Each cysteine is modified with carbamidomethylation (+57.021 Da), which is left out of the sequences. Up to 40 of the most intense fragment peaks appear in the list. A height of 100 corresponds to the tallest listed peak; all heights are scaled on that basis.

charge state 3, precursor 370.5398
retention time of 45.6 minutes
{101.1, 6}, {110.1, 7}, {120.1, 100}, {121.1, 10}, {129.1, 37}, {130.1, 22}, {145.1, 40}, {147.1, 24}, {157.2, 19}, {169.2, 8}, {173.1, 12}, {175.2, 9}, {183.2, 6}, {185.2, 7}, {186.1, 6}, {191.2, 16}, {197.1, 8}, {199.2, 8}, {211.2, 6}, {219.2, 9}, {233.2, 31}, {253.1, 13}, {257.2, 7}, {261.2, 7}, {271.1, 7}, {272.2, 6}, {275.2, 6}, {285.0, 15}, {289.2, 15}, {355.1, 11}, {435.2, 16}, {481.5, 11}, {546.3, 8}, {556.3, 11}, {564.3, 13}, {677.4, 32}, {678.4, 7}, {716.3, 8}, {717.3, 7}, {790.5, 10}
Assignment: TAFILECKK
Posterior probability: 99%
Modifications: only the fixed ones; Elemental formula: C50H84N12O14S; Monoisotopic mass: 1108.5951 Da; Mass error: +2.3 ppm; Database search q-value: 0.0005; Neutral mass: 1108.598 Da
Fragment matches:
- Imm-F, 120.1
- y_1-H2O, 129.1
- a_2, 145.1
- y_1, 147.1
- b_2, 173.1
- y_2-H2O, 257.2
- y_2, 275.2
- y_3, 435.2
- y_4, 564.3
- y_5, 677.4
- y_5 M+1, 678.4
- y_6, 790.5

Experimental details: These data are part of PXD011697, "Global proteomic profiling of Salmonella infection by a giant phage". Species: Salmonella phage SPN3US. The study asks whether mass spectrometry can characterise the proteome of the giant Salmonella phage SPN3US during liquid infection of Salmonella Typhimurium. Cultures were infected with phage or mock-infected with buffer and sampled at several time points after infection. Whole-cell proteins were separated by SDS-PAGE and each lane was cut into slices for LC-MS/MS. Sample conditions: material: cells; medium: M9CA medium with glucose. The protease used was trypsin. Mass spectrometer: Orbitrap Fusion Lumos. Low-resolution MS/MS; allow 0.5 m/z on fragment masses.